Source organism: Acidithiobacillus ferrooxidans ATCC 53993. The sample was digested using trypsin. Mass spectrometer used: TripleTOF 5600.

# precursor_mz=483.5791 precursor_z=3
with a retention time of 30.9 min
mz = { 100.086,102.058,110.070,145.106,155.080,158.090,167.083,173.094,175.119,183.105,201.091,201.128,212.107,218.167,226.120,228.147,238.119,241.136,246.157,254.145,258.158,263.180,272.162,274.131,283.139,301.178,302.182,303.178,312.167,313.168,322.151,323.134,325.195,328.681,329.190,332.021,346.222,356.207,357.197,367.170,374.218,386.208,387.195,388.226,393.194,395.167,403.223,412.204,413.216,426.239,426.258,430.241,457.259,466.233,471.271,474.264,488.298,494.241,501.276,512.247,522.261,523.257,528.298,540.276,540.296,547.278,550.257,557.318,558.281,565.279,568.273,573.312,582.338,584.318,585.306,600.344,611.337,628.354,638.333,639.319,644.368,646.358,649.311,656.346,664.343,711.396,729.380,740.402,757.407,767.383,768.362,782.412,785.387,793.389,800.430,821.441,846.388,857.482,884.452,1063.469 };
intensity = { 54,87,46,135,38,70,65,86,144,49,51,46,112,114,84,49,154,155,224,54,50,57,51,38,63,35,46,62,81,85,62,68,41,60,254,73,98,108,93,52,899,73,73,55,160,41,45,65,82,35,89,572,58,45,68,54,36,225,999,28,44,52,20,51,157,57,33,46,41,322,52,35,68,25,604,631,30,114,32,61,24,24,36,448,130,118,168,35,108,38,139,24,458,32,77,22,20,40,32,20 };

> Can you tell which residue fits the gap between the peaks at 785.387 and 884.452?
They sit 99.065 apart, and that matches valine (V) (residue mass 99.068).

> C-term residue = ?
That is arginine (R).

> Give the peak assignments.
175.119: y1 +R, 322.151: y2 +M[Oxidation], 393.194: y3 +A, 494.241: y4 +T, 565.279: y5 +A, 283.139: y5++, 664.343: y6 +V, 793.389: y7 +E, 246.157: b1 +[iTRAQ4plex]-T, 374.218: b2 +Q, 471.271: b3 +P, 585.306: b4 +N, 656.346: b5 +A, 785.387: b6 +E, 884.452: b7 +V, 158.090: y1-NH3, 258.158: y2-CH4SO, 430.241: y4-CH4SO, 501.276: y5-CH4SO, 600.344: y6-CH4SO, 800.430: y8-CH4SO, 356.207: b2-H2O, 568.273: b4-NH3, 638.333: b5-H2O, 639.319: b5-NH3, 767.383: b6-H2O, 768.362: b6-NH3, 346.222: a2, 557.318: a4, 628.354: a5, 272.162: int. VAT

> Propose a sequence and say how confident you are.
[iTRAQ4plex]-TQPNAEVATAM[Oxidation]R
Match confidence: 99%

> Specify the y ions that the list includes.
y1, y2, y3, y4, y5, y6 and y7.

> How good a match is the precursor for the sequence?
A theoretical m/z of 483.5810 puts the error at -3.9 ppm.

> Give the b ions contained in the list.
b1, b2, b3, b4, b5, b6 and b7.